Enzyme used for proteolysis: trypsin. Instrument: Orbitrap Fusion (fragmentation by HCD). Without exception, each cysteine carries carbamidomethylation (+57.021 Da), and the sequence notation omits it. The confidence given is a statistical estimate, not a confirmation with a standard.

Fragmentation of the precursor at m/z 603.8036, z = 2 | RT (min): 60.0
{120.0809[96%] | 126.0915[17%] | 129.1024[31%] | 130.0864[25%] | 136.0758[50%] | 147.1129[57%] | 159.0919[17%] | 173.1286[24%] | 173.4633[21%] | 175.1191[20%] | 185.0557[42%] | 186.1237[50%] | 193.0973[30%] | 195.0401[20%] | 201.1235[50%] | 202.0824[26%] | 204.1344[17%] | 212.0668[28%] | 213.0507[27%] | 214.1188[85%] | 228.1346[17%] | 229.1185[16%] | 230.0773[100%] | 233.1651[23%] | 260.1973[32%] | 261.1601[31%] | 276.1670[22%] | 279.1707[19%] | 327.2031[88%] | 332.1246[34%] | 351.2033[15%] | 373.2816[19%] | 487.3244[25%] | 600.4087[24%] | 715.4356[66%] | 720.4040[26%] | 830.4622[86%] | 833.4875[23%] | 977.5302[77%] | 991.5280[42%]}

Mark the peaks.
| m/z | ion |
|---|---|
| 120.0809 | imm F |
| 129.1024 | y_1-H2O |
| 130.0864 | y_1-NH3 |
| 147.1129 | y_1 |
| 201.1235 | int(DL-CO) |
| 202.0824 | a_2 |
| 212.0668 | b_2-H2O |
| 213.0507 | b_2-NH3 |
| 228.1346 | int(LN) |
| 229.1185 | int(DL) |
| 230.0773 | b_2 |
| 260.1973 | y_2 |
| 373.2816 | y_3 |
| 487.3244 | y_4 |
| 600.4087 | y_5 |
| 715.4356 | y_6 |
| 830.4622 | y_7 |
| 977.5302 | y_8 |

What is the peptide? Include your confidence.
DNFDDLNLLK, probability 99%

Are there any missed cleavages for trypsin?
There are none.

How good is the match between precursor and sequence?
Since the calculated m/z is 603.8037, the error works out to -0.1 ppm.